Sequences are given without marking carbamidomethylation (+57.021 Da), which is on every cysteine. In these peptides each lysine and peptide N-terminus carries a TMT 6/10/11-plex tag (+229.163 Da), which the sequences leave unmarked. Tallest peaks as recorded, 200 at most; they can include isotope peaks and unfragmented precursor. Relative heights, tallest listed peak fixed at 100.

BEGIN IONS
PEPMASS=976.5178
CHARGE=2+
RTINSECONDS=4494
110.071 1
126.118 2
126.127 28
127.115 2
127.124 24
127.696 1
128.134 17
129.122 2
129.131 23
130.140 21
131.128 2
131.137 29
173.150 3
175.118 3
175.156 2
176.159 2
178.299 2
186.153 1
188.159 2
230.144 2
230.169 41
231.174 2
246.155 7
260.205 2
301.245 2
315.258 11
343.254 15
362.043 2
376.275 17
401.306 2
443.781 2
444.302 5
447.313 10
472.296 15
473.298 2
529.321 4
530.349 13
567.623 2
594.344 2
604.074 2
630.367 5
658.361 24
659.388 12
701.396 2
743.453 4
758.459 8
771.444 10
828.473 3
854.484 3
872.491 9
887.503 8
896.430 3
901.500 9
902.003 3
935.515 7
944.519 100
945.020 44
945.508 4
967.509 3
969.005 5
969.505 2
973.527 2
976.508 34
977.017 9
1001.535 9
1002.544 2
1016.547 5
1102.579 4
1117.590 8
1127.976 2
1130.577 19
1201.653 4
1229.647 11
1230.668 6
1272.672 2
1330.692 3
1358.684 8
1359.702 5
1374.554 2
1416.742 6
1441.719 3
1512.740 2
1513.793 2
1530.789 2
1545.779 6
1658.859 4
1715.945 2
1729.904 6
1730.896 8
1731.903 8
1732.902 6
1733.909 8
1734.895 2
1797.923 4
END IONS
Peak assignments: 944.519 = parent-CH4SO(2+), 945.020 = parent-CH4SO(2+)+i, 230.169 = intact tag, 131.137 = reporter ion, 126.127 = reporter ion, 127.124 = reporter ion, 658.361 = b4, 129.131 = reporter ion, 130.140 = reporter ion, 1130.577 = b8, 128.134 = reporter ion, 376.275 = y1, 472.296 = b2, 343.254 = b1, 530.349 = y3-CH4SO, 659.388 = y4-CH4SO, 315.258 = a1, 1229.647 = b9, 771.444 = b5, 447.313 = y2, 872.491 = b6, 1001.535 = b7, 1358.684 = b10, 1117.590 = y8-CH4SO, 758.459 = y5-CH4SO, 887.503 = y6-CH4SO, 1545.779 = y12-CH4SO, 1416.742 = y11-CH4SO, 630.367 = a4, 1016.547 = y7-CH4SO, 444.302 = a2, 1201.653 = a9, 1102.579 = a8, 743.453 = a5, 529.321 = b3, 1330.692 = a10, 1441.719 = b11-CH4SO, 854.484 = b6-H2O, 967.509 = parent-H2O(2+), 594.344 = y3, 126.118 = reporter ion, 473.298 = b2+i, 1002.544 = b7+i, 231.174 = intact tag+i
Best match: LEGELTEEVEM[Oxidation]AK - 99%
Modifications: oxidation on M11 | Chemical formula: C78[13C]8H144N16[15N]2O30S | Monoisotopic mass: 1951.0226 Da | Explained intensity: 75% | Measured neutral mass: 1951.021 Da | Residues whose order the peaks leave open: none

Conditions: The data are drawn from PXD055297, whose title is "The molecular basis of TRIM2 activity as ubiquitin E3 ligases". Species in the dataset: Homo sapiens and Mus musculus. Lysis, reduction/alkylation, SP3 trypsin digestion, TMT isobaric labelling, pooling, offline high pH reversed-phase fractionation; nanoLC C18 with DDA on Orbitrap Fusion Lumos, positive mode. Recorded for this sample: method: TMT isobaric labelling, high pH reversed-phase fractionation, nanoLC-MS/MS DDA; fraction: fraction 7. Proteolytic enzyme: trypsin. The spectra were recorded with HCD fragmentation.